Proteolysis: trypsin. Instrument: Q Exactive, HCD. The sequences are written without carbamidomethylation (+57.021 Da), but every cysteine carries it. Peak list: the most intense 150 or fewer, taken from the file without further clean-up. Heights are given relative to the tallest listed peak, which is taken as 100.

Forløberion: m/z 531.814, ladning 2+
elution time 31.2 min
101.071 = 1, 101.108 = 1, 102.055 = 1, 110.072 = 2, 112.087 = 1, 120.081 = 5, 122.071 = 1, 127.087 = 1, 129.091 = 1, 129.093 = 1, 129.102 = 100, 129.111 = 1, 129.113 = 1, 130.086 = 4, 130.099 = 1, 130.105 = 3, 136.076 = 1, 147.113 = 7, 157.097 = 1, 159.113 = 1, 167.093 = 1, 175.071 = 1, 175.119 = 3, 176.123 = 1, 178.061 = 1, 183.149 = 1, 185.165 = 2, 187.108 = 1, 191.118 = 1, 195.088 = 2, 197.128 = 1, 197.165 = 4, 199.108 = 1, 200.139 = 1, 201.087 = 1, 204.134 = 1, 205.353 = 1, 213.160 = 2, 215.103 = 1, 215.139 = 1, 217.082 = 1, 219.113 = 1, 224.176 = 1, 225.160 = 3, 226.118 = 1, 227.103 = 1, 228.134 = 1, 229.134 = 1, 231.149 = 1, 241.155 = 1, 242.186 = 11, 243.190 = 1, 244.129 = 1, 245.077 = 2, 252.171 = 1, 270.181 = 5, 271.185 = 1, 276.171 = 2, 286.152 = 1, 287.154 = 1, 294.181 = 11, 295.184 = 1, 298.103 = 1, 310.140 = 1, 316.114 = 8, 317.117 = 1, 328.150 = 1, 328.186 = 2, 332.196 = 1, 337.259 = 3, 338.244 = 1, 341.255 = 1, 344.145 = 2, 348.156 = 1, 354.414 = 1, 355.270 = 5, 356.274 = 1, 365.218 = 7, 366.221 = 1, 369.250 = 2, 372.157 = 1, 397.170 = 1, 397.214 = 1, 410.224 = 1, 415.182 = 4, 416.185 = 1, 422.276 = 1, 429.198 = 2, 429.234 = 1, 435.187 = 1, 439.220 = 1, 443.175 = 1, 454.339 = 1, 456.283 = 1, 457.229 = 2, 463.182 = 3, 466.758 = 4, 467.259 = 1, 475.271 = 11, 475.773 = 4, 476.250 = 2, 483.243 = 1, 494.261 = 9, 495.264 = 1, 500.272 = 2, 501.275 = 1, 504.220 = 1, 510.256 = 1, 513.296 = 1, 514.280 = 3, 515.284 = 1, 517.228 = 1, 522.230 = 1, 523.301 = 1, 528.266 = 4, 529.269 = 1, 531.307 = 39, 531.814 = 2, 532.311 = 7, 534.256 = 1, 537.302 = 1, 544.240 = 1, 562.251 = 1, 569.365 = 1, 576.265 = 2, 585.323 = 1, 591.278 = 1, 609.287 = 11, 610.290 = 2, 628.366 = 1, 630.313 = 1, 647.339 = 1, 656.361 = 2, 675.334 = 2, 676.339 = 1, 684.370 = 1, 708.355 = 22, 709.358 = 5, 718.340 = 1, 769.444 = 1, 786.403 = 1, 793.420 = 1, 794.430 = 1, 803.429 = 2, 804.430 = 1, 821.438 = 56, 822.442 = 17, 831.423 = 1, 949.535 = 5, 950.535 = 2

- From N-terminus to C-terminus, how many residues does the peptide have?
  9 residues in total.

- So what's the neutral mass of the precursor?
  With 1.00728 as the proton mass, (m/z − 1.00728) × 2 = 1061.613 Da.

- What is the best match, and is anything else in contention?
  LKLVDEAFK (very high, 99%)

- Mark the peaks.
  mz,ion
101.108,imm(K)
102.055,imm(E)
120.081,imm(F)
129.102,y1-H2O+
130.086,y1-NH3+
147.113,y1+
185.165,internal-LV-CO
187.108,internal-VD-CO
191.118,internal-AF-CO
201.087,internal-EA
213.160,internal-LV
215.103,internal-VD
217.082,internal-DE-CO
219.113,internal-AF
224.176,b2-H2O+
225.160,b2-NH3+
242.186,b2+
243.190,b2+ isotope
245.077,internal-DE
276.171,y2-H2O+
294.181,y2+
295.184,y2+ isotope
298.103,internal-DEA-H2O
316.114,internal-DEA
317.117,internal-DEA isotope
328.186,internal-LVD
337.259,b3-H2O+
338.244,b3-NH3+
341.255,internal-KLV
344.145,internal-VDE
348.156,internal-EAF
355.270,b3+
356.274,b3+ isotope
365.218,y3+
366.221,y3+ isotope
415.182,internal-VDEA
416.185,internal-VDEA isotope
454.339,b4+
456.283,internal-KLVD
457.229,internal-LVDE
463.182,internal-DEAF
466.758,y8-NH3++
467.259,y8-NH3++ isotope
475.271,y8++
475.773,y8++ isotope
476.250,y4-H2O+
494.261,y4+
495.264,y4+ isotope
523.301,prec-NH3++
531.814,prec++
569.365,b5+
591.278,y5-H2O+
609.287,y5+
610.290,y5+ isotope
708.355,y6+
709.358,y6+ isotope
769.444,b7+
803.429,y7-H2O+
804.430,y7-H2O+ isotope
821.438,y7+
822.442,y7+ isotope
949.535,y8+
950.535,y8+ isotope

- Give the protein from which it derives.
  Myomesin-1 (MYOM1, P52179), residues 1441 to 1449.

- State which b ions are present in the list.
  b2, b3, b4, b5 and b7.

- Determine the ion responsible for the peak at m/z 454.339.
  You are looking at b4+ at m/z 454.339, which corresponds to the first 4 residues (LKLV), charge 1+.